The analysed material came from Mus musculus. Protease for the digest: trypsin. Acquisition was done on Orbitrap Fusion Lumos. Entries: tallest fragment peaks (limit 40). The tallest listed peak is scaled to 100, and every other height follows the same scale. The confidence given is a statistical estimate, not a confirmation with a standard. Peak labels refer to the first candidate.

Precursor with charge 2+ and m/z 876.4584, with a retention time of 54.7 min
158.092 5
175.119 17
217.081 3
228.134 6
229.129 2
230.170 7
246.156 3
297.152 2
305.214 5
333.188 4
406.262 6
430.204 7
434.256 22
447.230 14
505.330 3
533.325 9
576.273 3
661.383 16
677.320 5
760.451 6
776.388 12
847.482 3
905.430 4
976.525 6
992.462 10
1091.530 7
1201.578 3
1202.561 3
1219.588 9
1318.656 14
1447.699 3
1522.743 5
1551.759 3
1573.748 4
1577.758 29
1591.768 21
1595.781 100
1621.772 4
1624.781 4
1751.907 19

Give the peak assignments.
y1 at 175.12, y2 at 246.16, y3 at 333.19, y4 at 447.23, y5 at 576.27, y6 at 677.32, y7 at 776.39, y8 at 905.43, y9 at 992.46, y10 at 1091.53, y11 at 1219.59, y12 at 1318.66, b1 at 434.26, b2 at 533.33, b3 at 661.38, b4 at 760.45, b5 at 847.48, b6 at 976.53, y1-NH3 at 158.09, y2-NH3 at 229.13, y4-NH3 at 430.20, y11-H2O at 1201.58, y11-NH3 at 1202.56, a1 at 406.26, a2 at 505.33, prec at 1751.91, SE internal at 217.08, VQ internal at 228.13, cleaved tag at 305.21

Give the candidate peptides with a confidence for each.
1. [TMTpro]-EVQVSEVTENSAR (99%)

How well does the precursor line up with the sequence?
Using the theoretical m/z of 876.4584, one obtains an error of 0.0 ppm.